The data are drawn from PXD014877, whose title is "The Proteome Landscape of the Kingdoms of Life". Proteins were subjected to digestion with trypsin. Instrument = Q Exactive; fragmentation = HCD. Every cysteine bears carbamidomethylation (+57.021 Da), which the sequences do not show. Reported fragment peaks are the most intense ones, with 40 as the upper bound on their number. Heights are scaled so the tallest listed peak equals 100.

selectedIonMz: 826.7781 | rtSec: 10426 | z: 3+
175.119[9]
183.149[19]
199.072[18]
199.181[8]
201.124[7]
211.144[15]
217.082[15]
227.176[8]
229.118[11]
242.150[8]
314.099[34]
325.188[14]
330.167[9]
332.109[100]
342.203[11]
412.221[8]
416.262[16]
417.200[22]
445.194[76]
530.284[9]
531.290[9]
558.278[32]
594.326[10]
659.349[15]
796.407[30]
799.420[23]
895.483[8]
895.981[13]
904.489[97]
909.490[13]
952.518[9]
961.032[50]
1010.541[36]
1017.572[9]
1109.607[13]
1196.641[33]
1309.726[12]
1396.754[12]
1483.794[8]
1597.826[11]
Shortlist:
- DTDLILPINSSLSVTLHQDQLR (secure, 99%)
Elemental formula: C107H180N30O37
Precursor mass error: -0.0 ppm
Matched intensity: 99%
Backbone bonds with an ion: 18 of 21
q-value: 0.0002
Source protein: Diphosphomevalonate decarboxylase (MVD, A0A8V0Y2W7)
Organism: Gallus gallus
Precursor neutral mass: 2477.312 Da
Order not shown by the fragments: D1-T2, P7-I8, Q20-L21
What each peak is: 175.119 (y1) | 183.149 (int(LP-CO)) | 199.072 (b2-H2O) | 199.181 (int(LI-CO)) | 201.124 (int(SL)) | 211.144 (int(LP)) | 217.082 (b2) | 227.176 (int(LI)) | 229.118 (int(DL)) | 242.150 (int(QL)) | 314.099 (b3-H2O) | 325.188 (int(PIN)) | 330.167 (int(TDL)) | 332.109 (b3) | 342.203 (int(DLI)) | 412.221 (int(PINS)) | 416.262 (y3) | 417.200 (a4) | 445.194 (b4) | 530.284 (a5) | 531.290 (y4) | 558.278 (b5) | 659.349 (y5) | 796.407 (y6) | 799.420 (y14++) | 895.483 (y16-H2O++) | 895.981 (y16-NH3++) | 904.489 (y16++) | 909.490 (y7) | 952.518 (y17-NH3++) | 961.032 (y17++) | 1010.541 (y8) | 1017.572 (y18++) | 1109.607 (y9) | 1196.641 (y10) | 1309.726 (y11) | 1396.754 (y12) | 1483.794 (y13) | 1597.826 (y14)